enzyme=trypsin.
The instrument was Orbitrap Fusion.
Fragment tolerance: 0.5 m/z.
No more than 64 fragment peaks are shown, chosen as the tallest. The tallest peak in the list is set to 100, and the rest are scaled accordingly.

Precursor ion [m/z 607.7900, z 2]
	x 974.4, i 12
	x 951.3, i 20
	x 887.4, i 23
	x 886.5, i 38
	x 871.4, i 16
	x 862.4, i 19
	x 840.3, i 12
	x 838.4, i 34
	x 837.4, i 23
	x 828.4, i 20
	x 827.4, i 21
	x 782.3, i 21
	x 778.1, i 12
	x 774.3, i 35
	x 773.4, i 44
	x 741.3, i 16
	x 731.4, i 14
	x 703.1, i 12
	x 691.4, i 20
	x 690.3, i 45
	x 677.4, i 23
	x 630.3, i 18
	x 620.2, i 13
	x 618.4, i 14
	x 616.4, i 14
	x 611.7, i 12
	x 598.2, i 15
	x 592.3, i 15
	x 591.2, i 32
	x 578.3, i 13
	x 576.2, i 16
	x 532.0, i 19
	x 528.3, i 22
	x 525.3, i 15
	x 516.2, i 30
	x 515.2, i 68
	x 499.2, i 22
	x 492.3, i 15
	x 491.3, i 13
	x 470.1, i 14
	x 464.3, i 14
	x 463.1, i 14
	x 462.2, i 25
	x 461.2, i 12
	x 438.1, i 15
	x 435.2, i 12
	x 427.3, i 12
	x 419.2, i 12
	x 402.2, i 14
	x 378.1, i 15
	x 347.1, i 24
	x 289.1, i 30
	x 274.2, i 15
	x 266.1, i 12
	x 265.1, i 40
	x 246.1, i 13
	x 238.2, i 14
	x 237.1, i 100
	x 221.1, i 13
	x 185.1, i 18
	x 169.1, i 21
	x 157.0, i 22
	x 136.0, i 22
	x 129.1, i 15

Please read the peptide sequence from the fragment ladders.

The precursor's neutral mass is 1213.565 Da, given m/z 607.7900 and charge 2+.

The y ions, taken from the C-terminus, build up from water plus a proton (19.018):
y2 246.1: +227.1 = a gap consistent with A + R, or K/Q + V, or L/I + N
y3 347.1: +101.0 = T
y4 462.2: +115.1 = D
y5 591.2: +129.0 = E
y6 690.3: +99.1 = V
y7 837.4: +147.1 = tentatively F, or M(+15.99)
From the last y ion to the intact peptide (MH+): 377.2 = a stretch of undetermined residues

b series, read from the N-terminus, starting from a proton (1.007):
b2 265.1: +264.1 = a gap consistent with T + Y
b3 378.1: +113.0 = L/I
b4 525.3: +147.2 = tentatively F, or M(+15.99)

Result: (264.1 Da)L(147.2 Da)VEDT(227.1 Da), incomplete where a mass is shown. Leu and Ile weigh the same, so both are written L.

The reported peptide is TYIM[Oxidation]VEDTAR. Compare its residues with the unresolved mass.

TY weighs 264.111, for the gap of 264.1.
M[Oxidation] weighs 147.035, for the gap of 147.2.
AR weighs 227.138, for the gap of 227.1.
The peptide's calculated mass is 1213.565 Da.

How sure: 99%
Ions assigned: a2 237.1 | y6 690.3 | b2 265.1 | y5 591.2 | y4 462.2 | y3 347.1 | y7 837.4 | imm Y 136.0 | y6 iso1 691.4 | b8-H2O 951.3 | b3 378.1 | b4 525.3 | y5 iso1 592.3 | y2 246.1 | y7^2+ 419.2